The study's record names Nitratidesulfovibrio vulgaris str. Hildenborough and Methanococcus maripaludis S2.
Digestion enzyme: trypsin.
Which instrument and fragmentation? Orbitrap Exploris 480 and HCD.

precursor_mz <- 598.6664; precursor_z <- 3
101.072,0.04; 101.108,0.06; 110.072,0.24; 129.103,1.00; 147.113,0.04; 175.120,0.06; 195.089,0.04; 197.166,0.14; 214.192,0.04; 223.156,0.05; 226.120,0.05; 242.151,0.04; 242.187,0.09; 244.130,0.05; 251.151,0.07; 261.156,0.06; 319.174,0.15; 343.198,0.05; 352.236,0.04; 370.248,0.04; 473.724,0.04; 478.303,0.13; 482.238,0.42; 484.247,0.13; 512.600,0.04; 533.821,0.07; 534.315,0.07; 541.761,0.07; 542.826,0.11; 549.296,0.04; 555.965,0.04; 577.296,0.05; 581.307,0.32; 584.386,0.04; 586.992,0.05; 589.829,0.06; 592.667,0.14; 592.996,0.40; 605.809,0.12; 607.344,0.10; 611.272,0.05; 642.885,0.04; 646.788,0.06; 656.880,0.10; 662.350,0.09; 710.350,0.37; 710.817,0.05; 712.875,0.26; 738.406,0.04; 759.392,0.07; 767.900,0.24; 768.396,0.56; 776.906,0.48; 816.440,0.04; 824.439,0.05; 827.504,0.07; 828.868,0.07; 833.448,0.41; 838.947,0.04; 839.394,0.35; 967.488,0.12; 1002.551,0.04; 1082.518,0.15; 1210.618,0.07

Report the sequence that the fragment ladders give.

The 3+ precursor ion, m/z 598.6664, has neutral mass 1792.977 Da.

We read the y series from the C-terminus, starting from water plus a proton (19.018):
y1 175.120: +156.102 = R
y3 319.174: +144.054 = possibly G + S
y4 482.238: +163.064 = Y
y5 581.307: +99.069 = V
y6 710.350: +129.043 = E
y7 839.394: +129.044 = E
y8 967.488: +128.094 = K
y9 1082.518: +115.030 = D
y10 1210.618: +128.100 = K
How far from the last y ion to MH+? 583.37 = an unresolved gap

b fragments, read from the N-terminus, starting with one proton (1.007):
b2 242.187: +241.180 = possibly K + L/I
b3 370.248: +128.061 = Q
b(n) 827.504: +457.256 = an unresolved gap

Given the precursor mass, the b ion at 370.248 and the y ion at 1210.618 break bonds that are 214.13 apart: possibly L/I + T

Sequence with mass gaps: [241.180 Da]Q[214.13 Da]KDKEEVY[144.054 Da]R.

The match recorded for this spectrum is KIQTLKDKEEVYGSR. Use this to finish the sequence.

- KI: calculated 241.179, observed 241.180
- TL: calculated 214.132, observed 214.13
- GS: calculated 144.053, observed 144.054
Total: 1792.968 Da calculated, 1792.977 Da from the precursor.

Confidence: 99%
Assignments:
  101.072 immonium Q
  101.108 a1
  175.120 y1
  214.192 a2
  242.151 int. IQ
  242.187 b2
  244.130 int. KD
  319.174 y3
  343.198 int. IQT
  352.236 b3-H2O
  370.248 b3
  478.303 b8^2+
  482.238 y4
  484.247 y8^2+
  533.821 b9-H2O^2+
  534.315 b9-NH3^2+
  541.761 y9^2+
  542.826 b9^2+
  555.965 y14^3+
  581.307 y5
  592.667 parent-H2O^3+
  592.996 parent-NH3^3+
  605.809 y10^2+
  607.344 b10^2+
  656.880 b11^2+
  662.350 y11^2+
  710.350 y6
  712.875 y12^2+
  738.406 b12^2+
  767.900 y13-H2O^2+
  768.396 y13-NH3^2+
  776.906 y13^2+
  824.439 y14-H2O^2+
  827.504 b7
  833.448 y14^2+
  839.394 y7
  967.488 y8
  1082.518 y9
  1210.618 y10